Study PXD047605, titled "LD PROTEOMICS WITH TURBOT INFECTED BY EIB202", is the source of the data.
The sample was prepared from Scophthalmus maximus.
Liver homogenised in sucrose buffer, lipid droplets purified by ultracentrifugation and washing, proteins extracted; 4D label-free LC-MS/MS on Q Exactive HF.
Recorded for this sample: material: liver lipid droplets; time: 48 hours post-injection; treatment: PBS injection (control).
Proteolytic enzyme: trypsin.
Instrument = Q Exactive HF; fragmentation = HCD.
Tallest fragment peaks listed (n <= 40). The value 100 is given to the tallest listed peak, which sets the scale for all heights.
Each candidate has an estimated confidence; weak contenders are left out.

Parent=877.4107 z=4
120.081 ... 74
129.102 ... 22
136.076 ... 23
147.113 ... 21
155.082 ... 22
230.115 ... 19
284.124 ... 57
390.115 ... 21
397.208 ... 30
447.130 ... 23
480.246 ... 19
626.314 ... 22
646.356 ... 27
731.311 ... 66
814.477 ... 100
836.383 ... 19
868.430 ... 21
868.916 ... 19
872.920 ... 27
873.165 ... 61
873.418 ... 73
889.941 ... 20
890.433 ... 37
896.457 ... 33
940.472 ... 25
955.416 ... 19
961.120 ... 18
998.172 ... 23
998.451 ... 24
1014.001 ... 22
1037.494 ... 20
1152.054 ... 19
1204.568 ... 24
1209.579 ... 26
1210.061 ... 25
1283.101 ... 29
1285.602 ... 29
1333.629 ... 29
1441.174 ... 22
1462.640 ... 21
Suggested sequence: PGEITQSQTFDFEFTHVEKPYESYTGQNVK (tentative); alternatively PGELTQSQTFDFEFTHVEKPYESYTGQNVK (tentative)
The sequence fits with Ile and with Leu.
Neutral mass: 3505.614 Da
Ions assigned, taking the likeliest candidate:
120.081 ... 74 "F immonium"
129.102 ... 22 "y_1-H2O"
136.076 ... 23 "Y immonium"
147.113 ... 21 "y_1"
155.082 ... 22 "b_2"
230.115 ... 19 "int(TQ)"
284.124 ... 57 "b_3"
390.115 ... 21 "unknown"
397.208 ... 30 "b_4"
447.130 ... 23 "unknown"
480.246 ... 19 "b_5-H2O"
626.314 ... 22 "b_6"
646.356 ... 27 "y_6"
731.311 ... 66 "unknown"
814.477 ... 100 "unknown"
836.383 ... 19 "unknown"
868.430 ... 21 "unknown"
868.916 ... 19 "unknown"
872.920 ... 27 "precursor-H2O++++"
873.165 ... 61 "precursor-NH3++++"
873.418 ... 73 "precursor-NH3++++ isotope"
889.941 ... 20 "y_15++"
890.433 ... 37 "unknown"
896.457 ... 33 "y_8"
940.472 ... 25 "y_16++"
955.416 ... 19 "unknown"
961.120 ... 18 "y_24+++"
998.172 ... 23 "unknown"
998.451 ... 24 "unknown"
1014.001 ... 22 "y_17++"
1037.494 ... 20 "y_26+++"
1152.054 ... 19 "y_19++"
1204.568 ... 24 "b_11"
1209.579 ... 26 "y_20++"
1210.061 ... 25 "unknown"
1283.101 ... 29 "y_21++"
1285.602 ... 29 "y_11"
1333.629 ... 29 "y_22++"
1441.174 ... 22 "y_24++"
1462.640 ... 21 "b_13-H2O"